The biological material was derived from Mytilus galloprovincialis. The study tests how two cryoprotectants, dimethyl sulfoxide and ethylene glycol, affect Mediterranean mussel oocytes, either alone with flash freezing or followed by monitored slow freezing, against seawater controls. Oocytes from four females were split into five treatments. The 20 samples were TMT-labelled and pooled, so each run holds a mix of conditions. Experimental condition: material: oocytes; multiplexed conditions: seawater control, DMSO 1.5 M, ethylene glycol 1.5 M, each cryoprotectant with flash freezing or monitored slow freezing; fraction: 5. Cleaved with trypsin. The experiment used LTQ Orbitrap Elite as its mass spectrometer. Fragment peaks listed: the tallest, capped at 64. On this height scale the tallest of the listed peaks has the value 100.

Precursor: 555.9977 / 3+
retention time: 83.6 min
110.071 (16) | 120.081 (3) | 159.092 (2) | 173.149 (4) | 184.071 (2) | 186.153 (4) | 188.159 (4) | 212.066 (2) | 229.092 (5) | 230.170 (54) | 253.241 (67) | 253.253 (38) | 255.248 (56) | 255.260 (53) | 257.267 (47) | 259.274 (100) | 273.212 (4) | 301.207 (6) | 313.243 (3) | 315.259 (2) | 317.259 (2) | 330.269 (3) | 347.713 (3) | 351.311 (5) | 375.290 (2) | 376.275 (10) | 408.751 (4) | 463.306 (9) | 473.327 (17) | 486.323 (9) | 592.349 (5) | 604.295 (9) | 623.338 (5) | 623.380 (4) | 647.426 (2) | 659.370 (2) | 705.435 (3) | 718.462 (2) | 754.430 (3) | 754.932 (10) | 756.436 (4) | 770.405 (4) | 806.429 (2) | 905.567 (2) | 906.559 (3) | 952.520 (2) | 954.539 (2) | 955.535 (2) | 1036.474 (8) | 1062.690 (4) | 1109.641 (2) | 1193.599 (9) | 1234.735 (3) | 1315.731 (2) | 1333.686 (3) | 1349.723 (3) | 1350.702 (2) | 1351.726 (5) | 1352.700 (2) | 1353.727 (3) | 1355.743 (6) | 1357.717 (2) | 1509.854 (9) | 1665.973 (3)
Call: [+229.1629]-AMGDK[+229.1629]IESK[+229.1629] (prob. 0.90)
Theoretical neutral mass: 1664.9740 Da
Intensity explained: 16%
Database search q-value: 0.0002
Protein: Propionyl-CoA carboxylase alpha chain, mitochondrial (MGAL_10B025747, A0A8B6EHM7)
Protein's organism: Mytilus galloprovincialis
Order not fixed by the main ion series: G3-D4
Interpreted peaks: y1 376.28 | y2 463.31 | y3 592.35 | y4 705.44 | y5 1062.69 | y7 1234.74 | b1 301.21 | b4 604.30 | a1 273.21 | parent 1665.97 | whole tag 230.17